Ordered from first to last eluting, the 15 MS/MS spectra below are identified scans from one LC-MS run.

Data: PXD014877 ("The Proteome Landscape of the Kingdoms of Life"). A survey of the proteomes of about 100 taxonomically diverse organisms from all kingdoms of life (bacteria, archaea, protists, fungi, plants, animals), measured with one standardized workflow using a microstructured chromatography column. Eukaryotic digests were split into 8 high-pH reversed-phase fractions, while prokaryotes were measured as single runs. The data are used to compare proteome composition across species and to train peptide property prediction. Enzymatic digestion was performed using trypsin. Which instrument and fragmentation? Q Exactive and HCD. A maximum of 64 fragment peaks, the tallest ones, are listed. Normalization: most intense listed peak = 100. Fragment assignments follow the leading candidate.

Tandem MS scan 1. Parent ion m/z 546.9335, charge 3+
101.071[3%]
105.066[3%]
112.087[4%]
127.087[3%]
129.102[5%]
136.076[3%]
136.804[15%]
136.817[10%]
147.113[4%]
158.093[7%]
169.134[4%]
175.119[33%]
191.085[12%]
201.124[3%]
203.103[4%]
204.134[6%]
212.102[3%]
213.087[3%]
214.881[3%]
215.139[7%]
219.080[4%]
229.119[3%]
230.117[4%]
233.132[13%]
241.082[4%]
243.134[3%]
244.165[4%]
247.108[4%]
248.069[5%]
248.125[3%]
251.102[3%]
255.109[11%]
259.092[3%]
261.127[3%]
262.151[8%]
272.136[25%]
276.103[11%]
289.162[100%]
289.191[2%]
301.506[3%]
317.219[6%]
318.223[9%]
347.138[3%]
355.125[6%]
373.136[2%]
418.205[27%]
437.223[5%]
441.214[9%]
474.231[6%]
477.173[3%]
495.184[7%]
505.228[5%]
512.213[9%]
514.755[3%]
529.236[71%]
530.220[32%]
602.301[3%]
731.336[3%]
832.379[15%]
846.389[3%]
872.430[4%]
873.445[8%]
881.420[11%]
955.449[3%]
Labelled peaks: 175.119 y1, 418.205 y3, 505.228 y4, 881.420 y8, 441.214 y8^2, 243.134 b2, 158.093 y1-NH3, 272.136 y2-H2O, 602.301 b13-H2O^2, 215.139 a2, 101.071 Imm-Q, 112.087 Imm-R-NH3
Rank 1: LEQGSAATPAAHSQDR, 90%

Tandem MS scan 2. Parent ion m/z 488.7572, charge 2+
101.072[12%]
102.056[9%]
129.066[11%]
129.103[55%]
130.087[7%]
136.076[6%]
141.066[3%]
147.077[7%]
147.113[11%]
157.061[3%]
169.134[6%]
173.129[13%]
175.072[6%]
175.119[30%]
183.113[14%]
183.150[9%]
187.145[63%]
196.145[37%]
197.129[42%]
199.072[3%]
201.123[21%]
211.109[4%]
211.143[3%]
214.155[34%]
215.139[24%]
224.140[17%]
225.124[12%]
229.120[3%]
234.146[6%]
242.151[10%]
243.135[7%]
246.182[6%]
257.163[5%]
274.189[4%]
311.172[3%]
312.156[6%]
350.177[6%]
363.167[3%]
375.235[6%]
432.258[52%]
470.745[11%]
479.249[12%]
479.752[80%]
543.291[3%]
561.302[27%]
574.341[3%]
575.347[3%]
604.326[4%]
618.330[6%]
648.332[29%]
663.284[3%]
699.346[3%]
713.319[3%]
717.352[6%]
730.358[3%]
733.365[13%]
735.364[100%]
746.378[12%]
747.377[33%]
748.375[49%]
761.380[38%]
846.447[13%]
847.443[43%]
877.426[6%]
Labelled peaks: 175.119 y1, 274.189 y2, 375.235 y3, 432.258 y4, 561.302 y5, 648.332 y6, 735.364 y7, 242.151 b2, 257.163 y2-NH3, 543.291 y5-H2O, 717.352 y7-H2O, 224.140 b2-H2O, 225.124 b2-NH3, 311.172 b3-H2O, 312.156 b3-NH3, 101.072 a1, 214.155 a2, 479.752 parent-H2O^2, 147.077 int SS-CO, 157.061 int SS-H2O, 173.129 int LS-CO, 175.072 int SS, 183.113 int LS-H2O, 201.123 int LS, 102.056 Imm-E
Rank 1: QLSSEGTVR, 99%

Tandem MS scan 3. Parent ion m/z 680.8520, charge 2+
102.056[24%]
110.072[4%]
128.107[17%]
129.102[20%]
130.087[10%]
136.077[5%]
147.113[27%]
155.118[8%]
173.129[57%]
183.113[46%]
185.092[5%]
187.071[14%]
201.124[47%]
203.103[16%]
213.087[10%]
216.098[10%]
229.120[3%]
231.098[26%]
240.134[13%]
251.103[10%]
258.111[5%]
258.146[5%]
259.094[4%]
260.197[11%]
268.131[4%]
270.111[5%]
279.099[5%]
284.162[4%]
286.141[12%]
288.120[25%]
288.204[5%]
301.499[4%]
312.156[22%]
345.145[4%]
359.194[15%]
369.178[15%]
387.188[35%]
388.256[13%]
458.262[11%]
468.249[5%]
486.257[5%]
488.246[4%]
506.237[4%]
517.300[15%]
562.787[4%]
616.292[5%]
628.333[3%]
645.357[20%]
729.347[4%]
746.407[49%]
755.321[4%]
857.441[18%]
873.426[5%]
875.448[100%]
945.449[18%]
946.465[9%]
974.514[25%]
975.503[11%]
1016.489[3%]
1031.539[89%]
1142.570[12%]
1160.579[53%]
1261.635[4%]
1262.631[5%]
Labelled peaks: 147.113 y1, 260.197 y2, 388.256 y3, 517.300 y4, 645.357 y5, 746.407 y6, 875.448 y7, 974.514 y8, 1031.539 y9, 1160.579 y10, 1261.635 y11, 201.124 b2, 387.188 b4, 486.257 b5, 129.102 y1-H2O, 130.087 y1-NH3, 628.333 y5-NH3, 857.441 y7-H2O, 1142.570 y10-H2O, 183.113 b2-H2O, 312.156 b3-H2O, 369.178 b4-H2O, 468.249 b5-H2O, 173.129 a2, 359.194 a4, 458.262 a5, 187.071 int EG, 203.103 int TE-CO, 213.087 int TE-H2O, 229.120 int VE, 231.098 int TE, 258.111 int QE, 268.131 int EGV-H2O, 270.111 int TEG-H2O, 286.141 int EGV, 288.120 int TEG, 102.056 Imm-E, 1262.631 y11+i
Rank 1: VTEGVETQEQIK, 99%

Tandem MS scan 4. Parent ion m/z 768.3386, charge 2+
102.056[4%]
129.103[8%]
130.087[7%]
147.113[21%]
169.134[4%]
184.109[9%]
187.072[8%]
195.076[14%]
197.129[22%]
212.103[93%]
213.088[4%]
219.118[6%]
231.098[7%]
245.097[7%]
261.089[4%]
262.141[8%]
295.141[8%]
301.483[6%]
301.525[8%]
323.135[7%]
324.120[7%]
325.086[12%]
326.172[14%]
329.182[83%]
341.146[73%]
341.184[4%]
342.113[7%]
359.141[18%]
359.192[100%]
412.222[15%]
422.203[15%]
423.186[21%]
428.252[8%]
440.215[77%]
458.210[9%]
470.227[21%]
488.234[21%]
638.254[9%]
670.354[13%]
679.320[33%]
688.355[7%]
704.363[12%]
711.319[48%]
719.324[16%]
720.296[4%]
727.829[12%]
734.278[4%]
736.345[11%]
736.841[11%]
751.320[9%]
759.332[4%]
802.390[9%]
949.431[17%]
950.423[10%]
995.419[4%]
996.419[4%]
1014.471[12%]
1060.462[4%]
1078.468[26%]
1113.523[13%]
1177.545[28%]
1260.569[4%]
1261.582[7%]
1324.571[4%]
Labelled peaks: 147.113 y1, 262.141 y2, 359.192 y3, 488.234 y4, 688.355 y6, 802.390 y7, 949.431 y8, 1078.468 y9, 1177.545 y10, 1324.571 y11, 711.319 y12^2, 212.103 b2, 359.141 b3, 458.210 b4, 734.278 b6, 129.103 y1-H2O, 130.087 y1-NH3, 341.184 y3-H2O, 470.227 y4-H2O, 670.354 y6-H2O, 1014.471 y9-CH4SO, 1060.462 y9-H2O, 679.320 y12-CH4SO^2, 195.076 b2-NH3, 295.141 b3-CH4SO, 342.113 b3-NH3, 184.109 a2, 736.345 parent-CH4SO^2, 759.332 parent-H2O^2, 213.088 int PD, 245.097 int PM[Oxidation], 102.056 Imm-E, 736.841 parent-CH4SO^2+i
Rank 1: NPM[Oxidation]VEM[Oxidation]NSIEPDK, 99%

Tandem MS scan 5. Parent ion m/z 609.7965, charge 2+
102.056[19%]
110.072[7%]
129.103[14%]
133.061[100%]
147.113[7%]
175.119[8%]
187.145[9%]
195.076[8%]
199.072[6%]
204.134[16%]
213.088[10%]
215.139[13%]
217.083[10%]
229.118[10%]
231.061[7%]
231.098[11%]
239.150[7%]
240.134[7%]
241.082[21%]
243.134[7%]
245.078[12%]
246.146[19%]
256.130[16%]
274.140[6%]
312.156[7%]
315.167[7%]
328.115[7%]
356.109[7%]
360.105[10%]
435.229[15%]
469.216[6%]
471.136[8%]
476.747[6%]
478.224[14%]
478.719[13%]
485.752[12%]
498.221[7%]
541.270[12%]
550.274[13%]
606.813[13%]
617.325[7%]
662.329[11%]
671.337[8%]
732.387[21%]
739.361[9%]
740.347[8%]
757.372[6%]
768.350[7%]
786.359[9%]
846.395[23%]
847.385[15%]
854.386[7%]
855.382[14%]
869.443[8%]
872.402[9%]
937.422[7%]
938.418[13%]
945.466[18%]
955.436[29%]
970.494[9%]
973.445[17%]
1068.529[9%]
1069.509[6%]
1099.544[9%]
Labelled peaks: 133.061 y1, 246.146 y2, 757.372 b6, 872.402 b7, 973.445 b8, 229.118 y2-NH3, 239.150 b2-H2O, 240.134 b2-NH3, 498.221 b4-NH3, 739.361 b6-H2O, 740.347 b6-NH3, 854.386 b7-H2O, 855.382 b7-NH3, 955.436 b8-H2O, 478.224 b8-H2O^2, 478.719 b8-NH3^2, 1068.529 b9-H2O, 1069.509 b9-NH3, 102.056 Imm-E
Rank 1: QKEELEDTLN, 90%

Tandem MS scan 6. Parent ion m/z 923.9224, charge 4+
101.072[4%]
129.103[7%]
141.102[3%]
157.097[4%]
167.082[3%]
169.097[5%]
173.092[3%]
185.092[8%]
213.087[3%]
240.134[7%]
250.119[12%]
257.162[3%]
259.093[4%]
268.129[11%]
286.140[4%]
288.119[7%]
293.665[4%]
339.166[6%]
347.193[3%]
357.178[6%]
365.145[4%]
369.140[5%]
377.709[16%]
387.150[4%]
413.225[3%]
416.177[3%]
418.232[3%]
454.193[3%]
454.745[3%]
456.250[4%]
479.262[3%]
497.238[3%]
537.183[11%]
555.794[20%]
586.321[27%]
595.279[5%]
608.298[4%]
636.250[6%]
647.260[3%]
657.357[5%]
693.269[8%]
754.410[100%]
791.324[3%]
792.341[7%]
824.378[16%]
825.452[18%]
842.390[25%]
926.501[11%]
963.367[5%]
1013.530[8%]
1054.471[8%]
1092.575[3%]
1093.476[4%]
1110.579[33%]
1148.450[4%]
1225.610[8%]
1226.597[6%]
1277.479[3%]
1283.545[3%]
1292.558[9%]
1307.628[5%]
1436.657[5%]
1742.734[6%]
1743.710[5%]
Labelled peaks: 347.193 y3, 418.232 y4, 586.321 y6, 293.665 y6^2, 657.357 y7, 754.410 y8, 377.709 y8^2, 825.452 y9, 413.225 y9^2, 926.501 y10, 1013.530 y11, 1110.579 y12, 555.794 y12^2, 1225.610 y13, 259.093 b2, 387.150 b3, 357.178 b6^2, 842.390 b7, 129.103 y1-H2O, 454.745 y10-H2O^2, 1092.575 y12-H2O, 369.140 b3-H2O, 497.238 b4-H2O, 595.279 b5-NH3, 824.378 b7-H2O, 1093.476 b10-NH3, 1283.545 b26-NH3^2, 141.102 int AP-CO, 157.097 int PS-CO, 167.082 int PS-H2O, 169.097 int AP, 173.092 int TA, 185.092 int PS, 213.087 int DP, 240.134 int APA, 257.162 int QK, 268.129 int VEG-H2O, 286.140 int VEG, 288.119 int TAD, 416.177 int QTAD, 456.250 int KPTE, 479.262 int PAPAAA, 101.072 Imm-Q
Rank 1: EEQKPTEPNGPVEGQGDGSSGSQTADPSTAPAPAAAEK, 90%

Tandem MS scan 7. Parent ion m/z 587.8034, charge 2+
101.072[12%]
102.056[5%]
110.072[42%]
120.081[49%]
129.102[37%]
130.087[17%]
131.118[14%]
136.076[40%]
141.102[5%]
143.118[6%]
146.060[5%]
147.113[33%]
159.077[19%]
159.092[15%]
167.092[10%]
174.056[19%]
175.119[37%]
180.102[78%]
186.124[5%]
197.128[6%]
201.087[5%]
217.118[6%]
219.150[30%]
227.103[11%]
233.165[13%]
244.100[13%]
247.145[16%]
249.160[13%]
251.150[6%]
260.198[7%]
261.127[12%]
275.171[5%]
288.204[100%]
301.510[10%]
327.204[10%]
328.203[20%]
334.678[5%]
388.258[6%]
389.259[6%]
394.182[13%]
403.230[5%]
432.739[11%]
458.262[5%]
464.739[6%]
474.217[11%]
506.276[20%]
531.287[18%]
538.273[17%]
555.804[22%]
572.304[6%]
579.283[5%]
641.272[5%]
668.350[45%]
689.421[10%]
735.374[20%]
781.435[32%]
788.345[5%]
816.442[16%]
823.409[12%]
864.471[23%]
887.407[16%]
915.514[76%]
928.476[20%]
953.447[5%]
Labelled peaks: 175.119 y1, 288.204 y2, 403.230 y3, 531.287 y4, 668.350 y5, 334.678 y5^2, 781.435 y6, 928.476 y7, 464.739 y7^2, 538.273 y8^2, 247.145 b2, 394.182 b3, 887.407 b7, 864.471 y7-CH4SO, 432.739 y7-CH4SO^2, 506.276 y8-CH4SO^2, 823.409 b7-CH4SO, 219.150 a2, 555.804 parent-CH4SO^2, 101.072 Imm-Q, 110.072 Imm-H, 120.081 Imm-F
Rank 1: VFM[Oxidation]LHQDLR, 99%

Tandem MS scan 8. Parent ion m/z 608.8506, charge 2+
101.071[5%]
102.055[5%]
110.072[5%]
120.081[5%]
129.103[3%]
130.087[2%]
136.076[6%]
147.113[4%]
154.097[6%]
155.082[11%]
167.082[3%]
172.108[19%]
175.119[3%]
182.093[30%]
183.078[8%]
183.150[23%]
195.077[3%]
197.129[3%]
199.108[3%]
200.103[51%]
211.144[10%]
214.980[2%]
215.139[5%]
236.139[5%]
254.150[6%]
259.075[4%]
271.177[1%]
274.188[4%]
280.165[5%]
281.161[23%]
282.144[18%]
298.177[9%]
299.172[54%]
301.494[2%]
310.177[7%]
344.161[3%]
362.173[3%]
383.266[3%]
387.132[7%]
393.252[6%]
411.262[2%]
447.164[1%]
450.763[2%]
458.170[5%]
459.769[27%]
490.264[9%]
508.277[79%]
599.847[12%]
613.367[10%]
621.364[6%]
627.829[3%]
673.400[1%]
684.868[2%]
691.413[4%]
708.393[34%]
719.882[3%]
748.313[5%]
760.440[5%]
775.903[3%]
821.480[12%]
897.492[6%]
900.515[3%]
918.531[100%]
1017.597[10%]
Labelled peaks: 147.113 y1, 310.177 y2, 508.277 y4, 621.364 y5, 708.393 y6, 821.480 y7, 918.531 y8, 459.769 y8^2, 1017.597 y9, 200.103 b2, 299.172 b3, 129.103 y1-H2O, 130.087 y1-NH3, 490.264 y4-H2O, 900.515 y8-H2O, 450.763 y8-H2O^2, 182.093 b2-H2O, 183.078 b2-NH3, 281.161 b3-H2O, 282.144 b3-NH3, 691.413 b7-H2O, 101.071 a1, 172.108 a2, 271.177 a3, 599.847 parent-H2O^2, 183.150 int PI-CO, 197.129 int VP, 199.108 int PT, 211.144 int PI, 280.165 int PIS-H2O, 298.177 int PIS, 344.161 int PTY-H2O, 362.173 int PTY, 411.262 int PISI, 136.076 Imm-Y
Rank 1: QAVPISIPTYK, 99%

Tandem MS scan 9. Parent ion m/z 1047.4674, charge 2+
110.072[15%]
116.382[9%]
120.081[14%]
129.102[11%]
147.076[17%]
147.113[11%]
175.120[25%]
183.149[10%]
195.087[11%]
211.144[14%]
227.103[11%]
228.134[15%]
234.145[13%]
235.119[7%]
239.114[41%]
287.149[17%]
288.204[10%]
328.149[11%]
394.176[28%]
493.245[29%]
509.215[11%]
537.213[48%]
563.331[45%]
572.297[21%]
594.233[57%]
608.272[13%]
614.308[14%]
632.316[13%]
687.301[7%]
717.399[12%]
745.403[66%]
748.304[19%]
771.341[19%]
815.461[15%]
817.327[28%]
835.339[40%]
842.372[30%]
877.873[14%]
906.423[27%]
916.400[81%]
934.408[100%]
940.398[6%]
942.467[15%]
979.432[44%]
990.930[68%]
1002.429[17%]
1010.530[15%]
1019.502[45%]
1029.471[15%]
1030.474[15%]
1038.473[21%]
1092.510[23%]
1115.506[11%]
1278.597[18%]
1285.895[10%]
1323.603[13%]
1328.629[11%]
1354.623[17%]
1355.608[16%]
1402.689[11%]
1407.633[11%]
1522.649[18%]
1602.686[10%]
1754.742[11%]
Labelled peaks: 147.113 y1, 234.145 y2, 394.176 y3, 493.245 y4, 608.272 y5, 771.341 y6, 842.372 y7, 979.432 y8, 1092.510 y9, 1278.597 y10, 1407.633 y11, 1522.649 y12, 1754.742 y14, 877.873 y14^2, 990.930 y16^2, 211.144 b2, 687.301 b6, 1002.429 b8, 1115.506 b9, 1323.603 b11, 129.102 y1-H2O, 183.149 a2, 1038.473 parent-H2O^2, 328.149 int PET, 110.072 Imm-H
Rank 1: IPETMDEWLHAYDVC[Carbamidomethyl]SK, 99%

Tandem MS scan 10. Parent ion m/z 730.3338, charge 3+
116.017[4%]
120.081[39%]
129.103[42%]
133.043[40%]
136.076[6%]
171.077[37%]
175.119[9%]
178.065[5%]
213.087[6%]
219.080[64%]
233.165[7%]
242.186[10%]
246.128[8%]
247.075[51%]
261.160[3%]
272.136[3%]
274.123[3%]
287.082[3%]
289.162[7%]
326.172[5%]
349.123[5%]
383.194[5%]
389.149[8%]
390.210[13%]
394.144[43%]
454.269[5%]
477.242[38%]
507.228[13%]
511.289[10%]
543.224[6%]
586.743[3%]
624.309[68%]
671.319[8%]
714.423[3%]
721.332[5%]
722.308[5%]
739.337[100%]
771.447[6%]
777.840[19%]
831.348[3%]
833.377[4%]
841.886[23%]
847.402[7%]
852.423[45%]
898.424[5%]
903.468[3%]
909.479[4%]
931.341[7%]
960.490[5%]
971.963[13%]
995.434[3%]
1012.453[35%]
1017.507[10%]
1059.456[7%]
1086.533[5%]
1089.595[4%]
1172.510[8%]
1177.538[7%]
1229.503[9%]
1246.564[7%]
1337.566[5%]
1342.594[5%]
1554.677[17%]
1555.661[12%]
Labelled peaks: 175.119 y1, 289.162 y2, 390.210 y3, 477.242 y4, 624.309 y5, 739.337 y6, 852.423 y7, 1012.453 y8, 586.743 y9^2, 1229.503 y10, 1342.594 y11, 1554.677 y13, 777.840 y13^2, 841.886 y14^2, 898.424 y15^2, 971.963 y16^2, 247.075 b2, 394.144 b3, 507.228 b4, 847.402 b7, 960.490 b8, 1017.507 b9, 1177.538 b10, 1337.566 b11, 272.136 y2-NH3, 721.332 y6-H2O, 722.308 y6-NH3, 995.434 y8-NH3, 833.377 y14-NH3^2, 219.080 a2, 213.087 int PD, 233.165 int FL-CO, 242.186 int LK, 246.128 int C[Carbamidomethyl]L-CO, 261.160 int FL, 274.123 int C[Carbamidomethyl]L, 326.172 int PDL, 383.194 int PDLG, 389.149 int C[Carbamidomethyl]LD, 454.269 int LKPD, 543.224 int PDLGC[Carbamidomethyl], 120.081 Imm-F, 133.043 Imm-C(cam)
Rank 1: DMFLKPDLGC[Carbamidomethyl]C[Carbamidomethyl]LDFSTNR, 99%

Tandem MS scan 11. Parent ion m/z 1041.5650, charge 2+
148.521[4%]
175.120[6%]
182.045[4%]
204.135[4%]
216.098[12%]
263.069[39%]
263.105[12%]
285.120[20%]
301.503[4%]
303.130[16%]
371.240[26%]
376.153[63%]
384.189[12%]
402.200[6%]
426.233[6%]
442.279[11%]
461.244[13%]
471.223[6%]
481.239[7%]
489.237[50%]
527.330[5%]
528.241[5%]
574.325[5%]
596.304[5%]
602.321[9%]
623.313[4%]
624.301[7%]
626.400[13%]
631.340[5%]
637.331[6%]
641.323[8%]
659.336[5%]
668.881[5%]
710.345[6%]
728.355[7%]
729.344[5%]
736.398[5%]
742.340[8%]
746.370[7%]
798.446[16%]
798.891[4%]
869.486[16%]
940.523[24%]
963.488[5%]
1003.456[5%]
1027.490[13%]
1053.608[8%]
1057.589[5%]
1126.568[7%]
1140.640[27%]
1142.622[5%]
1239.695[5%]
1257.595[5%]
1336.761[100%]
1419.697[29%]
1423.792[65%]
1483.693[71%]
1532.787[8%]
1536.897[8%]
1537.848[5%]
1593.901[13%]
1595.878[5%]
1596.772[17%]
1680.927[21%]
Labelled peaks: 175.120 y1, 371.240 y3, 442.279 y4, 626.400 y6, 798.446 y8, 869.486 y9, 940.523 y10, 1053.608 y11, 1140.640 y12, 1336.761 y14, 668.881 y14^2, 1423.792 y15, 1593.901 y17, 1680.927 y18, 216.098 b2, 303.130 b3, 402.200 b4, 659.336 b7, 746.370 b8, 285.120 b3-H2O, 384.189 b4-H2O, 471.223 b5-H2O, 528.241 b6-H2O, 641.323 b7-H2O, 728.355 b8-H2O, 729.344 b8-NH3, 631.340 a7
Rank 1: TNSVSGLSPVSLAAGDALAPVR, 99%

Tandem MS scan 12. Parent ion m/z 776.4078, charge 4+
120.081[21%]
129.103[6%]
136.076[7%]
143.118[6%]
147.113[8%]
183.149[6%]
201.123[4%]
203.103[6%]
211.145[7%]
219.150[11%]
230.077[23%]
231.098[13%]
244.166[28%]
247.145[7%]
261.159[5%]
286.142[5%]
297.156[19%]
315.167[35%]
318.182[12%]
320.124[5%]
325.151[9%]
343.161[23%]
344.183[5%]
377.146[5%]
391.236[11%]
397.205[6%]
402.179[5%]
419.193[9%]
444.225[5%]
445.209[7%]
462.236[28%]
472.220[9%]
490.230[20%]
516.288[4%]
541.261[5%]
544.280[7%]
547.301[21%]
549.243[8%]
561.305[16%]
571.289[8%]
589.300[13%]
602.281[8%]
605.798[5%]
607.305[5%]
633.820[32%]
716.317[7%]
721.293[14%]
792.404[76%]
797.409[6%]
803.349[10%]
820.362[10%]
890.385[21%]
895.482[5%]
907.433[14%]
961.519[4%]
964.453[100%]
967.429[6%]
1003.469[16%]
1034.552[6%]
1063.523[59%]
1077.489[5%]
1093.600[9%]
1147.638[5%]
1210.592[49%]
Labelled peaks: 147.113 y1, 602.281 y6, 716.317 y7, 803.349 y8, 402.179 y8^2, 890.385 y9, 1003.469 y10, 607.305 y12^2, 231.098 b2, 344.183 b3, 129.103 y1-H2O, 541.261 b5-H2O, 203.103 a2
Rank 1: TELTNPALSITSHQVLPSPIISSNGPGEDK, 90%

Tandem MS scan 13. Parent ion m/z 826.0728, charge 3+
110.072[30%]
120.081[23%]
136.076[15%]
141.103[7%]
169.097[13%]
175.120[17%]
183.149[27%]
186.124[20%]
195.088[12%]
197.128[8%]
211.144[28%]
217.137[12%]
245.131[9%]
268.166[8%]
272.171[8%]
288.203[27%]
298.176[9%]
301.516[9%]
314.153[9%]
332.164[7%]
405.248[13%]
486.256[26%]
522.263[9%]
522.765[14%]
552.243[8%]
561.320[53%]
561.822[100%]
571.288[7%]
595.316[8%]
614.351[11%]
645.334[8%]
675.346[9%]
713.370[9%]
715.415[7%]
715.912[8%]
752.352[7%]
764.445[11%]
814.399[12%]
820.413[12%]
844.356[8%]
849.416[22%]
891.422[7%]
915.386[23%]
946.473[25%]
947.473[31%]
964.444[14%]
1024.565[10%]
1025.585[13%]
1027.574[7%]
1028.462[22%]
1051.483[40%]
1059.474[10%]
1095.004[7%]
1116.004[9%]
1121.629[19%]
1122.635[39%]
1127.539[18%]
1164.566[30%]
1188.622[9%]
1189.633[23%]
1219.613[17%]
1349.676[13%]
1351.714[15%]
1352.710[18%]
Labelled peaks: 175.120 y1, 288.203 y2, 645.334 y6, 1349.676 y12, 675.346 y12^2, 195.088 b2, 552.243 b5, 844.356 b7, 915.386 b8, 1028.462 b9, 1127.539 b10, 1095.004 b20^2, 820.413 parent-NH3^3, 110.072 Imm-H, 120.081 Imm-F, 136.076 Imm-Y
Rank 1: HGEIDYEAIVKLSDNFNGADLR, 90%

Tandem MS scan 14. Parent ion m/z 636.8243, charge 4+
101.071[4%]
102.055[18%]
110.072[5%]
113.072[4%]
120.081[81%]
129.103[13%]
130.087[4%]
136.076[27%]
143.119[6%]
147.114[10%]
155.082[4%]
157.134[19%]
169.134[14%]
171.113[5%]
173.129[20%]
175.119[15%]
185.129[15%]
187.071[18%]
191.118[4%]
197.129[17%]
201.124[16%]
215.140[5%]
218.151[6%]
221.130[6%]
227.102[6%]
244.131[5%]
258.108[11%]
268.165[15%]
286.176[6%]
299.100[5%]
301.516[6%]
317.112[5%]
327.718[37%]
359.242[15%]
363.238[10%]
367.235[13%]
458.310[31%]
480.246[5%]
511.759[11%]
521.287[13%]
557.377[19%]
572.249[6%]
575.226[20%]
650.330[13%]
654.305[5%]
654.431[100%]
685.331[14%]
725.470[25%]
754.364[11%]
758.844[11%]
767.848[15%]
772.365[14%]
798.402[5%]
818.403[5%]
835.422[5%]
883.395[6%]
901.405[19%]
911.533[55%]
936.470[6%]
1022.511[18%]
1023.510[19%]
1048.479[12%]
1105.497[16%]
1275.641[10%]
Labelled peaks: 175.119 y1, 359.242 y3, 458.310 y4, 557.377 y5, 654.431 y6, 327.718 y6^2, 725.470 y7, 363.238 y7^2, 911.533 y9, 572.249 b5, 685.331 b6, 772.365 b7, 901.405 b8, 1048.479 b9, 1105.497 b10, 767.848 b14^2, 883.395 b8-H2O, 758.844 b14-H2O^2, 221.130 a2, 143.119 int GL-CO, 157.134 int AI-CO, 169.134 int PV-CO, 171.113 int GL, 173.129 int LS-CO, 185.129 int AI, 187.071 int GE, 197.129 int PV, 201.124 int LS, 244.131 int SVG, 258.108 int GEA, 268.165 int APV, 299.100 int DNS-H2O, 317.112 int DNS, 367.235 int APVV, 102.055 Imm-E, 110.072 Imm-H, 120.081 Imm-F
Rank 1: TFGHELSEFGLDNSVGEAPVVAIR, 99%

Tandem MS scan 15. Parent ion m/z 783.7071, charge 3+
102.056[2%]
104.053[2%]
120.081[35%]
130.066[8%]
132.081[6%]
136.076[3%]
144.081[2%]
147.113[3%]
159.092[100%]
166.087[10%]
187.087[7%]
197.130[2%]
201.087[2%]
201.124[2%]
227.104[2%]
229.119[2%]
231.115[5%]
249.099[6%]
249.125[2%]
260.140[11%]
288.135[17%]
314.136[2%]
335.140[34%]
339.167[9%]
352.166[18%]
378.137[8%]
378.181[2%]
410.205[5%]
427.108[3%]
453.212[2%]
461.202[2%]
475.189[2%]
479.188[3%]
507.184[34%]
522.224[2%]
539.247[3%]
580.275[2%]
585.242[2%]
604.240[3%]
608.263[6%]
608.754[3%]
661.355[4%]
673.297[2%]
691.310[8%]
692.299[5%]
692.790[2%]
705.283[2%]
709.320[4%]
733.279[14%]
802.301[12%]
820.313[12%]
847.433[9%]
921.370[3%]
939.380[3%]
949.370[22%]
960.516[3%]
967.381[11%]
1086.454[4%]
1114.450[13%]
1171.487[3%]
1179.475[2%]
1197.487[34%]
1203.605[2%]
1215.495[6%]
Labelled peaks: 147.113 y1, 661.355 y6, 847.433 y7, 960.516 y8, 1203.605 y10, 339.167 b3, 410.205 b4, 539.247 b5, 522.224 b5-NH3, 197.130 a2, 102.056 Imm-E, 104.053 Imm-M, 120.081 Imm-F, 159.092 Imm-W
Rank 1: [Gln->pyro-Glu]-QLNAEFTEVMNEIWTNEAVK, 90%